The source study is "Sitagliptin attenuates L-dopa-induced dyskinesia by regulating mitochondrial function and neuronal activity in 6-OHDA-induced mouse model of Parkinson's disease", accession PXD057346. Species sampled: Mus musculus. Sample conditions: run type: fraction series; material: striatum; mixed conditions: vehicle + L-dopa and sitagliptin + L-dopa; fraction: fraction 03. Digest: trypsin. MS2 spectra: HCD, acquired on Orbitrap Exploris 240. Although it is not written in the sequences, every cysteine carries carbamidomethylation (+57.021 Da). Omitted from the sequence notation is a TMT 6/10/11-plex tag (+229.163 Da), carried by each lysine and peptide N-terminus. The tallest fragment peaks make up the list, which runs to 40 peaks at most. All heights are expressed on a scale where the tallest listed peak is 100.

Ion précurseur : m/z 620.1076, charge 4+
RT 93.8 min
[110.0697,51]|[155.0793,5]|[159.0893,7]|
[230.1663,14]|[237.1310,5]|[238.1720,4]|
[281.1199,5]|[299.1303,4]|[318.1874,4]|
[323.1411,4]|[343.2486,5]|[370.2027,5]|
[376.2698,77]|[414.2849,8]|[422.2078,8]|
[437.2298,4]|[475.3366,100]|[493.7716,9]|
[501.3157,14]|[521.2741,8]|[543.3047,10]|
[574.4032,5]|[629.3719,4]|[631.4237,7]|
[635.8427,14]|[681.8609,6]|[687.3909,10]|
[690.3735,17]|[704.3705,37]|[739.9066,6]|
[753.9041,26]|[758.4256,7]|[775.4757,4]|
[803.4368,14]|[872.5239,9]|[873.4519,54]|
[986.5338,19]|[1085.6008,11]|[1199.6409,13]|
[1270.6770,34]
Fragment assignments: 376.2698 y1 +K, 475.3366 y2 +V, 238.1720 y2^2+, 574.4032 y3 +V, 631.4237 y4 +G, 775.4757 y6 +GS, 872.5239 y7 +P, 343.2486 b1 +I, 414.2849 b2 +A, 501.3157 b3 +S, 687.3909 b4 +W, 758.4256 b5 +A, 873.4519 b6 +D, 986.5338 b7 +I, 1085.6008 b8 +V, 1199.6409 b9 +N, 1270.6770 b10 +A, 704.3705 b11^2+ +H, 753.9041 b12^2+ +V, 803.4368 b13^2+ +V, 155.0793 internal PG, 237.1310 internal HV, 299.1303 internal PGSG, 323.1411 internal NAH, 422.2078 internal VNAH, 110.0697 immonium H, 159.0893 immonium W, 230.1663 intact tag
Interpretation: IASWADIVNAHVVPGSGVVK (90%)
Calculated monoisotopic mass: 2476.4208 Da
Explained intensity: 86%
Bond coverage: 18 of 19
Source protein: Uridine 5'-monophosphate synthase (Umps, P13439)
Protein positions: 333-352
Species: Mus musculus